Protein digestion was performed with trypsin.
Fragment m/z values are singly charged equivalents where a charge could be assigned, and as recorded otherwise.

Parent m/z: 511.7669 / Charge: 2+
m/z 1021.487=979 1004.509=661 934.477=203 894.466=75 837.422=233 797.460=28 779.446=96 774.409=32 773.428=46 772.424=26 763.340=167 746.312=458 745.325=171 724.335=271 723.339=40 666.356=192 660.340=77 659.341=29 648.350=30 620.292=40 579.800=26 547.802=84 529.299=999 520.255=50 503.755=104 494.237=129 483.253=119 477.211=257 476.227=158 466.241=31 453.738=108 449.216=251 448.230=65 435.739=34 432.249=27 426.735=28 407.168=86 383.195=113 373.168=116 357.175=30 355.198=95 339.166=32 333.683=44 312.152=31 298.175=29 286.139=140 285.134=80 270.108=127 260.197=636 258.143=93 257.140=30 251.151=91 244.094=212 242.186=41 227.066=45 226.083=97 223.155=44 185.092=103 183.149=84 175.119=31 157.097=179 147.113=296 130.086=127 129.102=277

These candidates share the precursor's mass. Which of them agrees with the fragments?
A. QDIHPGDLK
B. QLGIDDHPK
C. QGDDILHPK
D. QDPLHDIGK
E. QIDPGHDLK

The answer is A.

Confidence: 0.99
Peak labels: y(1)-H2O 129.102, y(1)-NH3 130.086, y(1) 147.113, internal IH-CO 223.155, b(2)-H2O 226.083, b(2)-NH3 227.066, y(2)-H2O 242.186, b(2) 244.094, internal IH 251.151, y(2) 260.197, internal PGD 270.108, internal GDL 286.139, y(6)(2+) 333.683, b(3)-H2O 339.166, b(3) 357.175, b(7)-H2O(2+) 373.168, internal PGDL 383.195, internal HPGD 407.168, y(4) 432.249, a(4) 466.241, b(4)-H2O 476.227, b(4)-NH3 477.211, b(4) 494.237, y(5) 529.299, y(6)-H2O 648.350, y(6) 666.356, b(7)-H2O 745.325, b(7)-NH3 746.312, b(7) 763.340, y(7) 779.446, y(8) 894.466